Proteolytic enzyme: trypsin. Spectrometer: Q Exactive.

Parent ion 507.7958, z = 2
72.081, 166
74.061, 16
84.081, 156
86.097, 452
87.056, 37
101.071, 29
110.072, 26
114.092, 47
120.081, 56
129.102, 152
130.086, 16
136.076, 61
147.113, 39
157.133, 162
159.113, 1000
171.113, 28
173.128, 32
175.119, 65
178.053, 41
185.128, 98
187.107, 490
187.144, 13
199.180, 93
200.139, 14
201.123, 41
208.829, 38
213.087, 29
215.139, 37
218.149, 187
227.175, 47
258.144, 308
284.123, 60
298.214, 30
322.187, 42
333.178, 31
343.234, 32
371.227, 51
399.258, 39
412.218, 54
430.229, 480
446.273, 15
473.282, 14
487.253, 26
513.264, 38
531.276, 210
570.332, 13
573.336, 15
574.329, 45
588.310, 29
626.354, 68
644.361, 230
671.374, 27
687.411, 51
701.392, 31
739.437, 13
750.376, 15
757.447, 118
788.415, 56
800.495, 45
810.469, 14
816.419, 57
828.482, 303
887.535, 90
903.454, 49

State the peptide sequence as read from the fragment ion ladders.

Precursor m/z 507.7958, charge 2+, neutral mass 1013.577 Da.

y series, C-terminal end first, starting from the mass of water plus a proton (19.018):
y1 147.113: +128.095 = K
y2 218.149: +71.036 = A
y3 333.178: +115.029 = D
y4 430.229: +97.051 = P
y5 531.276: +101.047 = T
y6 644.361: +113.085 = L/I
y7 757.447: +113.086 = L/I
y8 828.482: +71.035 = A
Last y -> MH+ (whole peptide): 186.10 = maybe S + V; order not shown

b series, reading in from the N-terminus, initial value a proton (1.007):
b2 187.107: +186.100 = maybe S + V; order not shown
b3 258.144: +71.037 = A
b4 371.227: +113.083 = L/I

These steps get as far as [186.100]ALLTPDAK, leaving the gaps open. L stands for leucine or isoleucine, which have the same mass.

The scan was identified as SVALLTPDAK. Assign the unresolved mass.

186.100 = SV (calculated 186.100)
The peptide's calculated mass is 1013.576 Da.

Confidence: 99%
Labelled peaks:
ion	m/z
a2	159.113
b2	187.107
y4	430.229
L/I immonium	86.097
b3	258.144
y8	828.482
y6	644.361
y5	531.276
y2	218.149
V immonium	72.081
internal AL-CO	157.133
K-NH3 immonium	84.081
y1-H2O	129.102
y7	757.447
internal AL	185.128
internal LL-CO	199.180
y6-H2O	626.354
internal PDA	284.123
y4-H2O	412.218
b4	371.227
internal LL	227.175
y2-NH3	201.123
internal ALLT	399.258
y1	147.113
y5-H2O	513.264
internal LT	215.139
a4	343.234
y3	333.178
internal ALL	298.214
internal PD	213.087
internal VA	171.113
T immonium	74.061
y1-NH3	130.086
y8-H2O	810.469
y2-H2O	200.139
internal LT-CO	187.144
y7-H2O	739.437
Looks chimeric with: KSLLQLASR (2+, m/z 508.32): y1 175.119, y4 446.273, y5 574.329, y6 687.411, y7 800.495, y8 887.535